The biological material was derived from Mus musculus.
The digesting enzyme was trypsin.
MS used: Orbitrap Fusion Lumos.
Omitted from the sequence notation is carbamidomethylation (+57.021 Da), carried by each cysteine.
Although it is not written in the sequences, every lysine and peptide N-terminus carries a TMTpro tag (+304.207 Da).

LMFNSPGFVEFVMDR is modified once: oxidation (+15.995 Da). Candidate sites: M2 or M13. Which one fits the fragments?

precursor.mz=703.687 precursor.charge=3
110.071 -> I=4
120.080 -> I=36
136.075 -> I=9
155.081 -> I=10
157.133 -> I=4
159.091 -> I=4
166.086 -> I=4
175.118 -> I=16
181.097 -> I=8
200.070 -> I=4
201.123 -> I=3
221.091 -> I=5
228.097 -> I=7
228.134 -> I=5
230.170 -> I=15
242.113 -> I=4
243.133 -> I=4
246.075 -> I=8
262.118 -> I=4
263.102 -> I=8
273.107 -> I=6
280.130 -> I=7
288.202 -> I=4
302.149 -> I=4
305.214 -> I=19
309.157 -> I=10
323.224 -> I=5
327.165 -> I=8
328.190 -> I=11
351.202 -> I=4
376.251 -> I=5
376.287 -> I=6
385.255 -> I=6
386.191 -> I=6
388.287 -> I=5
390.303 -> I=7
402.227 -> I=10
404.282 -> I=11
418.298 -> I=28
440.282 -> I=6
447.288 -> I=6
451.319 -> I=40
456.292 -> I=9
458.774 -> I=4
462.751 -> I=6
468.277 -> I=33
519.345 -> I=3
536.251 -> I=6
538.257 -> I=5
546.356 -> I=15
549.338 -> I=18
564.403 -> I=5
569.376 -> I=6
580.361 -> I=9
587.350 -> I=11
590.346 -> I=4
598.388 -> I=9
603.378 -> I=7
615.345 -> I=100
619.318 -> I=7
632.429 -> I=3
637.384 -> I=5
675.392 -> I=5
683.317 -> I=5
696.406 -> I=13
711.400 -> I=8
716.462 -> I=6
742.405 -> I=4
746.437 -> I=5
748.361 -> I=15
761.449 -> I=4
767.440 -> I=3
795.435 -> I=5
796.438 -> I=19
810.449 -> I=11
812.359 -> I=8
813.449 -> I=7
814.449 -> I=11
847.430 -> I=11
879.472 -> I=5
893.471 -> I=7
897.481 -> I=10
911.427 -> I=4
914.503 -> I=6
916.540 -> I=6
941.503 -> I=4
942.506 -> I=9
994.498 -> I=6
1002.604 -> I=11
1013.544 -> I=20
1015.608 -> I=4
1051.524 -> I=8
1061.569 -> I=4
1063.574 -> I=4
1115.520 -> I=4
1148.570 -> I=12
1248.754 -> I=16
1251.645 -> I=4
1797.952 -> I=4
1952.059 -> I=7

Take b2 at 549.338, b3 at 696.406 and b4 at 810.449: this evidence fits M13 and not M2. The modified residue is M13: LMFNSPGFVEFVM(ox)DR.

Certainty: confident
Annotation:
  120.080 immonium F
  175.118 y1
  305.214 tag ion
  390.303 a1
  418.298 b1
  536.251 y4
  549.338 b2
  619.318 y5-CH4SO
  683.317 y5
  696.406 b3
  748.361 y6-CH4SO
  810.449 b4
  812.359 y6
  847.430 y7-CH4SO
  879.472 b5-H2O
  897.481 b5
  911.427 y7
  994.498 y8-CH4SO
  1051.524 y9-CH4SO
  1115.520 y9
  1148.570 y10-CH4SO